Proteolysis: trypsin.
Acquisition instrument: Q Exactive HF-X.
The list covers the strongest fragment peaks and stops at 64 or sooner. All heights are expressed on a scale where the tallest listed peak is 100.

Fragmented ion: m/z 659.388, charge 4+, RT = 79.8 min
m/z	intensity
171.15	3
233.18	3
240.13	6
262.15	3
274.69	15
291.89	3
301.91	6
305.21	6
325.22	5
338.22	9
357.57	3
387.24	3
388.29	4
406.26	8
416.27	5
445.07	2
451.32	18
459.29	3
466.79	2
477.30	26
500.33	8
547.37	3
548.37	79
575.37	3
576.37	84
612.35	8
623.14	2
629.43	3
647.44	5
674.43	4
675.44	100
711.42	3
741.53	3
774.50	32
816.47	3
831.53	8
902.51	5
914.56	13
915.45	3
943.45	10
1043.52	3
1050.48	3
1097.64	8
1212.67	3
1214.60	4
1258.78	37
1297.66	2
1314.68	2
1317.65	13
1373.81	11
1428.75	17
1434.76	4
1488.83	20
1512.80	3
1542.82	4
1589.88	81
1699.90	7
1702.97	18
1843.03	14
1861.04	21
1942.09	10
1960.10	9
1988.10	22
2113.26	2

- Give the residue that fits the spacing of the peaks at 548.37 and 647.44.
  A residue mass of 99.07, that of valine (V), matches the observed gap of 99.07.

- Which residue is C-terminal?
  It is lysine (K).

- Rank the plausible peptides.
  [+304.2071]-TAVVVGTITDDVRVQEVPK[+304.2071]
Confidence: 0.99

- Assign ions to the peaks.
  [(451.32, "y1 +K[+304.2071]"), (548.37, "y2 +P"), (274.69, "y2^2"), (647.44, "y3 +V"), (1258.78, "y8"), (1373.81, "y9 +D"), (1488.83, "y10 +D"), (1589.88, "y11 +T"), (1702.97, "y12 +I"), (902.51, "y13^2 +T"), (1861.04, "y14 +G"), (1960.10, "y15 +V"), (406.26, "b1 +[+304.2071]-T"), (477.30, "b2 +A"), (576.37, "b3 +V"), (675.44, "b4 +V"), (774.50, "b5 +V"), (831.53, "b6 +G"), (816.47, "b13^2"), (1988.10, "b16 +VQE"), (629.43, "y3-18"), (1843.03, "y14-18"), (1942.09, "y15-18"), (459.29, "b2-18"), (914.56, "b7-18"), (305.21, "cleaved tag")]